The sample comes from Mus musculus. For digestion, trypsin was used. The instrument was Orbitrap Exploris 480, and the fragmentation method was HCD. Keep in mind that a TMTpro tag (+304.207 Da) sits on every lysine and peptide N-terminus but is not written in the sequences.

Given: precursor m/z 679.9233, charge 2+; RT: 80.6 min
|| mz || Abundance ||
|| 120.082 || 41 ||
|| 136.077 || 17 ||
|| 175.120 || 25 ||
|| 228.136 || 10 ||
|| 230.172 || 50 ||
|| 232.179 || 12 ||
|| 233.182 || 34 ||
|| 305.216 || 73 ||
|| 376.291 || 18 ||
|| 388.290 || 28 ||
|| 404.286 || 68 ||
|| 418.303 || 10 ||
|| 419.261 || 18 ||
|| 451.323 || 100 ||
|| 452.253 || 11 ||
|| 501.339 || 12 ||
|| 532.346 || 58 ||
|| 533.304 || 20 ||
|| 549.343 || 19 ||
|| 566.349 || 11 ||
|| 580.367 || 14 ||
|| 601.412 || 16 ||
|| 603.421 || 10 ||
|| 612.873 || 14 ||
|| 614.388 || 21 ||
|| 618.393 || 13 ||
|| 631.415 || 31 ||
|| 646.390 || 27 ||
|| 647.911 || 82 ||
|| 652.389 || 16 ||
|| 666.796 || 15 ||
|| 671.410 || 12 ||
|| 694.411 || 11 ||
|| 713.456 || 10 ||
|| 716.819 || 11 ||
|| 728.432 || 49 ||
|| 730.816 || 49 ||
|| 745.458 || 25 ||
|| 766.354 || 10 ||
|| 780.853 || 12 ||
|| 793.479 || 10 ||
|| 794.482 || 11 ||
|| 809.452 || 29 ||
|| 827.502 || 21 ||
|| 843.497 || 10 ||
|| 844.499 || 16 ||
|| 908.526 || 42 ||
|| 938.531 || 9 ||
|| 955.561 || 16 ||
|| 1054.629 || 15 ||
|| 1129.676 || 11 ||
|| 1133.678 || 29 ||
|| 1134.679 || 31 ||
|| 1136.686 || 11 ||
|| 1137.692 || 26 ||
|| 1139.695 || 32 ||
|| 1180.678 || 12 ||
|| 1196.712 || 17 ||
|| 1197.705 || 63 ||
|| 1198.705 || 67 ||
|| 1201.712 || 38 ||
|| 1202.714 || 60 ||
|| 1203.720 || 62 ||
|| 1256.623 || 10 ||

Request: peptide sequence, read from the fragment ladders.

Neutral precursor mass: 1357.832 Da, from m/z 679.9233 at charge 2+.

Series: b; read from: N-terminus; start: a proton (1.007):
b1 419.261: +418.254 = N with the terminal +304.21
b(n) 533.304: +114.043 = perhaps N, or G + G
b(n) 646.390: +113.086 = L/I
b(n) 809.452: +163.062 = Y
b(n) 908.526: +99.074 = V
Beyond the last b ion, up to the whole peptide (MH+, less water): 432.30 = K(+304.21)

The steps fix N<gap 114.043>LYVK, where a mass stands for residues that they leave open. Read L as L or I.

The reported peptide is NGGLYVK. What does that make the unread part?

GG weighs 114.043, for the gap of 114.043.
The peptide's calculated mass is 1357.821 Da.

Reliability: 0.85
Annotated peaks: 451.323: y1, 305.216: whole tag, 908.526: b6, 809.452: b5, 646.390: b4, 533.304: b3, 419.261: b1, 136.077: imm Y, 618.393: a4, 671.410: precursor-NH3²⁺, 713.456: y3